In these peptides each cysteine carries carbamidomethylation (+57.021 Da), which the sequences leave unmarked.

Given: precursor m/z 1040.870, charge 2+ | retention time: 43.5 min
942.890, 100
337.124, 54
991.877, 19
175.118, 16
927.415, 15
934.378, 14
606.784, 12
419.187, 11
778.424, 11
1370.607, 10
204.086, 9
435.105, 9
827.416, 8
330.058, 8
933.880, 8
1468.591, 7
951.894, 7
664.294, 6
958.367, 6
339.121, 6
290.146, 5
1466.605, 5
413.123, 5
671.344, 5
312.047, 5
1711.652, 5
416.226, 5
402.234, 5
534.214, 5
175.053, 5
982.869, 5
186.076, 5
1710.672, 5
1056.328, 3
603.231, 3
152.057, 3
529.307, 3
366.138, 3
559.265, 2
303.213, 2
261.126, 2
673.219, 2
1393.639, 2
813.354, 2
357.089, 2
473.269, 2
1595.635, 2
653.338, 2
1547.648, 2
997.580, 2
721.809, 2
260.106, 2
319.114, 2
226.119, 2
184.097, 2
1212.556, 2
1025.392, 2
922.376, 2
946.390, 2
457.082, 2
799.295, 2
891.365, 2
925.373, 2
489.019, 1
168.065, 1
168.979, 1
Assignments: 175.12 [y(1)] | 260.11 [b(2)] | 290.15 [y(2)] | 419.19 [y(3)] | 534.21 [y(4)] | 603.23 [y(5)-H3PO4] | 606.78 [y(10)-H3PO4(2+)] | 664.29 [y(11)-H3PO4(2+)] | 673.22 [b(6)-H3PO4] | 721.81 [y(12)-H3PO4(2+)] | 927.42 [y(8)-H3PO4] | 958.37 [b(8)-H3PO4] | 991.88 [precursor-H3PO4(2+)] | 1025.39 [y(8)] | 1212.56 [y(10)-H3PO4]
Best hit: MQNS(ph)DDERPQVS(ph)DEDR (0.99)
Chemical formula: C73H119N25O40P2S
Theoretical neutral mass: 2079.7242 Da
Explained intensity: 23%
Bonds covered: 6 of 15
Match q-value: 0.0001
Species: Rattus norvegicus
Stretches of unproven order: M1-Q2, N3-R8, P9-S12

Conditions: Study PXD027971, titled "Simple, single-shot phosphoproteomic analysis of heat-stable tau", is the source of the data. Species in the dataset: Macaca mulatta and Rattus norvegicus. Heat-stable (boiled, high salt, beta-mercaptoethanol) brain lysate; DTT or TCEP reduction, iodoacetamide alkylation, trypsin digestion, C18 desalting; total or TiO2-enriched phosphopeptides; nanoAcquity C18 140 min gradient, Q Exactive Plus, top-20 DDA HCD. Proteolysis was carried out with trypsin.